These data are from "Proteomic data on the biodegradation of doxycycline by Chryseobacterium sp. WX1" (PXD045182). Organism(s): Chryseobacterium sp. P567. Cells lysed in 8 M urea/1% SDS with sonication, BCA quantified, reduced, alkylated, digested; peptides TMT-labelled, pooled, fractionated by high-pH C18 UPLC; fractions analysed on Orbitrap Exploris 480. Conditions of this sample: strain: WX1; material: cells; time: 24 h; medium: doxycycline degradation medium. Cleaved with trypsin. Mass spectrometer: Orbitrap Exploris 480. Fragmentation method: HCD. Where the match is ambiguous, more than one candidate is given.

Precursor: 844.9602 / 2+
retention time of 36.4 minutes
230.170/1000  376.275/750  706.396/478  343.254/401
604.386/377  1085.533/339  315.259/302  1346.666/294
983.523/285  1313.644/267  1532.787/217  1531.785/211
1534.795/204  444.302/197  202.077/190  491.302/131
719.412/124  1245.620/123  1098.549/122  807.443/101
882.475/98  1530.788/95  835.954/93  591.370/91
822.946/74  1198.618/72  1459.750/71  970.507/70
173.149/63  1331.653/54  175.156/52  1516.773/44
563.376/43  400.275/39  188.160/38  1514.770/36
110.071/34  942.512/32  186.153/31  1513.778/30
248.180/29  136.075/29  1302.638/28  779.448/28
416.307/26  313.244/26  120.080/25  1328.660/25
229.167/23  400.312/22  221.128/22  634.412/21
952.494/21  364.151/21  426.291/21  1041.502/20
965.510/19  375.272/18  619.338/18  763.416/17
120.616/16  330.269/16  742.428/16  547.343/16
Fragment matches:
  230.17 whole tag
  376.28 y1
  706.40 b4
  343.25 b1
  604.39 y3
  1085.53 b7
  315.26 a1
  1346.67 y9
  983.52 y6
  1313.64 b9
  444.30 b2
  491.30 y2
  719.41 y4
  1245.62 y8
  1098.55 y7
  807.44 b5
  882.48 y5
  835.95 parent-H2O²⁺
  591.37 b3
  1198.62 b8
  970.51 b6
  563.38 a3
  942.51 a6
  136.08 immonium Y
  779.45 a5
  416.31 a2
  120.08 immonium F
  1328.66 y9-H2O
  952.49 b6-H2O
  364.15 TFD internal
  426.29 b2-H2O
  965.51 y6-H2O
Peptide call: [+229.1629]-ITFDTYDLDK[+229.1629]
ID confidence: very strong
Mass error: -0.9 ppm
Explained intensity: 77%
Cleavages seen: 9 of 9
Order taken from the database: none